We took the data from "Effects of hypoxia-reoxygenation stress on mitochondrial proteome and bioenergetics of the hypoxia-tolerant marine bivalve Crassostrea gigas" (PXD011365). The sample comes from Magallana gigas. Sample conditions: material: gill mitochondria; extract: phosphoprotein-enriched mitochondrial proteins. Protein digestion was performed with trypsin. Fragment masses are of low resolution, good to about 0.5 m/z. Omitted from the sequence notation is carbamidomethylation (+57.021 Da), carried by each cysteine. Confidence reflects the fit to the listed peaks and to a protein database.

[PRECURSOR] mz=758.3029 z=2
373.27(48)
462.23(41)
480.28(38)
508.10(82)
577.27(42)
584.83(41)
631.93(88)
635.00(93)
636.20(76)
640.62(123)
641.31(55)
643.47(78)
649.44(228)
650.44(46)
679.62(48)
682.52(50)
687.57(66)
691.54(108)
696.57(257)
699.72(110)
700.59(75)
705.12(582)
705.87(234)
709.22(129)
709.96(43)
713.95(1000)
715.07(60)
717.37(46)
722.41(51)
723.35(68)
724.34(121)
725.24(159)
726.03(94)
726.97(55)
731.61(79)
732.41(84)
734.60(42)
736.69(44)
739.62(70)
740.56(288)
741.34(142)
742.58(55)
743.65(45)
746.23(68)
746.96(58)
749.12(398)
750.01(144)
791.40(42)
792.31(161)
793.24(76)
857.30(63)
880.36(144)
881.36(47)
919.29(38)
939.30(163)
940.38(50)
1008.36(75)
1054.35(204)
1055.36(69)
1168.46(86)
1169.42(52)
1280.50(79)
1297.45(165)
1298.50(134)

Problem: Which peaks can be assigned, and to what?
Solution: {"462.23": "y4", "480.28": "a4", "508.10": "b4", "577.27": "y5", "636.20": "b5", "649.44": "b10(2+)", "713.95": "b11(2+)", "724.34": "y6", "749.12": "p-H2O(2+)", "792.31": "b6", "793.24": "b6+i", "880.36": "y7", "881.36": "y7+i", "939.30": "b7", "940.38": "b7+i", "1008.36": "y8", "1054.35": "b8", "1055.36": "b8+i", "1168.46": "b9", "1169.42": "b9+i", "1280.50": "b10-NH3", "1297.45": "b10", "1298.50": "b10+i"}

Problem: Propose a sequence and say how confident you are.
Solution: DDNYQRFDNEEA
Probability correct: 0.99

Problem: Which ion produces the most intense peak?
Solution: At m/z 713.95 the ion is b11(2+), which denotes the first 11 residues (DDNYQRFDNEE), charge 2+.

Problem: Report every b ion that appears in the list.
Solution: b4, b5, b6, b7, b8, b9, b10 and b11.

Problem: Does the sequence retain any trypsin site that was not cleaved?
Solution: Cleavage did not occur after R6; the total is 1.

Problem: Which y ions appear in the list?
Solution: y4, y5, y6, y7 and y8.